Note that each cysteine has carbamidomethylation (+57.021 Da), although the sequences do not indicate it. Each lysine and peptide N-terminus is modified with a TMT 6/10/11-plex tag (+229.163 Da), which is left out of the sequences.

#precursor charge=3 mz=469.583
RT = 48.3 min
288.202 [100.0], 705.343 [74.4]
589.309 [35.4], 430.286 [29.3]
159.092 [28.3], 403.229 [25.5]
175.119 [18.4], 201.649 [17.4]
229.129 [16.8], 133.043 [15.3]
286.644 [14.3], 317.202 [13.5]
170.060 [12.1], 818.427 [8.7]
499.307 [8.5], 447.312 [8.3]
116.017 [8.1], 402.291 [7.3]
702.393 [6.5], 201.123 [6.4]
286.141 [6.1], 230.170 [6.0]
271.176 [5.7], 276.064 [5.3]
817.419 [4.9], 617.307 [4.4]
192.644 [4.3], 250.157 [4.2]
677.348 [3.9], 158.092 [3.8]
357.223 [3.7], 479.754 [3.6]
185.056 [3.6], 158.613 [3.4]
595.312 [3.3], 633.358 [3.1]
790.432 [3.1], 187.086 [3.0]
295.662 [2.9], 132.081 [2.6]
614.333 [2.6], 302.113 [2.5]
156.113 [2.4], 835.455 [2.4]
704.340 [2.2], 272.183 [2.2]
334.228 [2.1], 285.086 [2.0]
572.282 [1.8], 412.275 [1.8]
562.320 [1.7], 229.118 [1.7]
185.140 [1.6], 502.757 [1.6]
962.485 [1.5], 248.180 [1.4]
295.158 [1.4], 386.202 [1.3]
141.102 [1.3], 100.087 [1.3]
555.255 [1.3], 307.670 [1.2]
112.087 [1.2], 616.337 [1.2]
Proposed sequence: SICDLWDLR, 99%
Modified residues: only the fixed ones | Monoisotopic mass: 1405.7227 Da | Bond coverage: 8 of 8 | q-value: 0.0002 | From protein: Dissimilatory-type sulfite reductase subunit alpha (dsrA, A0A6P1ZMT0) | Protein positions: 117-125
Fragment annotation:
112.087 → Imm-R-NH3
133.043 → Imm-C(cam)
158.092 → y1-NH3
159.092 → Imm-W
175.119 → y1
201.123 → internal DL-CO
229.118 → internal DL
230.170 → tag ion
271.176 → y2-NH3
276.064 → internal CD
286.644 → y4-NH3^2
288.202 → y2
295.158 → y4^2
302.113 → internal WD
317.202 → b1
386.202 → y3-NH3
402.291 → a2
403.229 → y3
412.275 → b2-H2O
430.286 → b2
562.320 → a3
572.282 → y4-NH3
589.309 → y4
677.348 → a4
702.393 → y5
705.343 → b4
790.432 → a5
817.419 → y6
818.427 → b5

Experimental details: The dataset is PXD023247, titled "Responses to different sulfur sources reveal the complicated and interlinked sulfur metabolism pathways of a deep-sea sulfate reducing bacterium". Organism(s): Oceanidesulfovibrio marinus. Sample details: run type: fraction series; strain: CS1; material: cells. For digestion, trypsin was used. Run on Q Exactive Plus, fragmented with HCD.